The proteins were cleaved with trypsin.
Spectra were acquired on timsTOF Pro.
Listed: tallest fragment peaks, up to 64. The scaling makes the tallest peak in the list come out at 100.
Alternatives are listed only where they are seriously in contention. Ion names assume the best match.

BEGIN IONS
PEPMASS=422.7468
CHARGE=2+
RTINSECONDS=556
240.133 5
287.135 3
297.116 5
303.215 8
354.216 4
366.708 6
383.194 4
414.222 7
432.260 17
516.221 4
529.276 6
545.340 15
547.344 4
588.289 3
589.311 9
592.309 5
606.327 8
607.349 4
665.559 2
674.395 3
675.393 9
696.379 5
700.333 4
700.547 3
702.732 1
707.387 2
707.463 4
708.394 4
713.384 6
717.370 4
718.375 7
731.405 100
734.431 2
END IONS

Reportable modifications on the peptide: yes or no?
No, nothing to report.

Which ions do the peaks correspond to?
y2 +KR = 303.215; y3 +E = 432.260; y4 +L = 545.340; y5 +E = 674.395; y6 +G = 731.405; y6-H2O = 713.384

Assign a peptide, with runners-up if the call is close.
IGELEKR
Probability: 0.99

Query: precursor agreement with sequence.
-2.8 ppm, based on a calculated m/z of 422.7480.

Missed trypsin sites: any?
missed=1; after K6.

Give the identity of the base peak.
At m/z 731.405 the ion is y6, which denotes the last 6 residues (GELEKR), charge 1+.

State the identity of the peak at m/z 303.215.
The peak at m/z 303.215 is y2: the last 2 residues (KR), charge 1+.